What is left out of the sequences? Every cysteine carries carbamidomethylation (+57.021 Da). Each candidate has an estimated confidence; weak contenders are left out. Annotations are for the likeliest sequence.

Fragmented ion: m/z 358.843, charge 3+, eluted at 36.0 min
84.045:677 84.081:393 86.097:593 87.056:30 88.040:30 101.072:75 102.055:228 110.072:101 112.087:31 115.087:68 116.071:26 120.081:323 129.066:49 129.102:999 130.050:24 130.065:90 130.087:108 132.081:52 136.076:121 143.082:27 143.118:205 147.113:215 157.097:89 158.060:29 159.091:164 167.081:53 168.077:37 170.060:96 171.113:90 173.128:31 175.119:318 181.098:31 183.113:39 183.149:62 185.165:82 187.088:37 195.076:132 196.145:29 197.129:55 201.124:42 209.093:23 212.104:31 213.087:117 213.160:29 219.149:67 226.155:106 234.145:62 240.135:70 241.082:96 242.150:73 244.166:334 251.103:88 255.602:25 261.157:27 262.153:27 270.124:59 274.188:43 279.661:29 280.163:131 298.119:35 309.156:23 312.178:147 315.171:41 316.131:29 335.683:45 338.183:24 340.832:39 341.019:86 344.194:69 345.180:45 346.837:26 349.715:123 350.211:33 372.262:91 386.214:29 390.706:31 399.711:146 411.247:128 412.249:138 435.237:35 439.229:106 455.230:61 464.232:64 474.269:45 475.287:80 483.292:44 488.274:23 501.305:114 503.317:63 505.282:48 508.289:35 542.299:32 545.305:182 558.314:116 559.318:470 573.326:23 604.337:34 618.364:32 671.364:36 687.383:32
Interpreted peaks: y1 +K at 147.113; y2 +P at 244.166; y3 +K at 372.262; y4 +E at 501.305; y5 +W at 687.383; y5^2 at 344.194; y1-H2O at 129.102; y1-NH3 at 130.087; y2-H2O at 226.155; y4-H2O at 483.292; y4-H2O^2 at 242.150; y5-NH3^2 at 335.683; y6-H2O^2 at 399.711; y7-H2O^2 at 464.232; b2-H2O at 241.082; a1 at 102.055; imm E-H2O at 84.045; imm K-NH3 at 84.081; imm W at 159.091
Peptide call: EEEWEKPK
Match probability: 99%
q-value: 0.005; Residues the ladder does not order: none

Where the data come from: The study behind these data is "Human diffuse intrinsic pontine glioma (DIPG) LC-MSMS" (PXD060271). Taxonomy: Homo sapiens. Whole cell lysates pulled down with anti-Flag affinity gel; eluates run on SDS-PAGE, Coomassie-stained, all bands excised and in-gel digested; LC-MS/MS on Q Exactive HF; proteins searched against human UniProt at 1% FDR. Experimental condition: material: cells; extract: anti-Flag immunoprecipitation. Proteolysis: trypsin. Run on Q Exactive HF, fragmented with HCD.